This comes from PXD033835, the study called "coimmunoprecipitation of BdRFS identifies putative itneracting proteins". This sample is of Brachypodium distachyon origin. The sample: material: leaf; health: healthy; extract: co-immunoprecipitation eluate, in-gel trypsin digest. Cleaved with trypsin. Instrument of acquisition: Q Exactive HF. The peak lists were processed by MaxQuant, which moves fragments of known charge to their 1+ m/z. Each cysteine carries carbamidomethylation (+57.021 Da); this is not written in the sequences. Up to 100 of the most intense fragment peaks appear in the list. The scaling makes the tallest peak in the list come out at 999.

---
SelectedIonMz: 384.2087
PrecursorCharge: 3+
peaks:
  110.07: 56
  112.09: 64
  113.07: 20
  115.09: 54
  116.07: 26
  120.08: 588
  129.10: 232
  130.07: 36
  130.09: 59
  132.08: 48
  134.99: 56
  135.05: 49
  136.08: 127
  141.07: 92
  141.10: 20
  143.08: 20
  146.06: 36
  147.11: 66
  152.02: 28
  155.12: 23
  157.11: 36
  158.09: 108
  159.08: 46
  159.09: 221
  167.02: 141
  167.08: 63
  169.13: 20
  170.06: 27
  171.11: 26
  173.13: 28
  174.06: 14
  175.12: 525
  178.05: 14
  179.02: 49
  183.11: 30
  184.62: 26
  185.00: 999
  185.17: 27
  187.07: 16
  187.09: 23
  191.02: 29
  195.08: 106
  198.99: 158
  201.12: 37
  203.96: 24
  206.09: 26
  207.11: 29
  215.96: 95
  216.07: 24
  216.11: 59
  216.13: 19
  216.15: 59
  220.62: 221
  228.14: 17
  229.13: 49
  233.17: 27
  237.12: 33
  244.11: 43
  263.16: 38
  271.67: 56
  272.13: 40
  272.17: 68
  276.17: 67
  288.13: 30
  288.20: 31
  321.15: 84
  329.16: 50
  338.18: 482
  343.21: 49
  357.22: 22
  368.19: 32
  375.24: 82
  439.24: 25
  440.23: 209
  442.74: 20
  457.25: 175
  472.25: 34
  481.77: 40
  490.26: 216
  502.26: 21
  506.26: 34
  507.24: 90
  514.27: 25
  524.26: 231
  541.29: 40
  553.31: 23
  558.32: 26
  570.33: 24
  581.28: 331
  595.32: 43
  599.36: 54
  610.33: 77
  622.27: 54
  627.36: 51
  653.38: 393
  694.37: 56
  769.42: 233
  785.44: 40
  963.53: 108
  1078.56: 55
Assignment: KRGDLGWYR, very high, 99%
Monoisotopic mass: 1149.6043 Da | Precursor error: -0.0 ppm | Backbone bonds with an ion: 5 of 8 | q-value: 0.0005 | From protein: Uncharacterized protein (LOC100827723, I1IQE0) | Position in protein: 172-180 | Organism: Brachypodium distachyon | Measured neutral mass: 1149.604 Da | Order taken from the database: K1-D4
Peak assignments: 112.09 = Imm-R-NH3, 136.08 = Imm-Y, 157.11 = y_1-H2O, 158.09 = y_1-NH3, 159.09 = Imm-W, 175.12 = y_1, 220.62 = b_4-NH3²⁺, 229.13 = b_4²⁺, 321.15 = y_2-NH3, 329.16 = int. RGD, 338.18 = y_2, 439.24 = b_4-H2O, 440.23 = b_4-NH3, 457.25 = b_4, 507.24 = y_3-NH3, 524.26 = y_3, 553.31 = b_5-NH3, 570.33 = b_5, 581.28 = y_4, 599.36 = a_6, 610.33 = b_6-NH3, 627.36 = b_6, 694.37 = y_5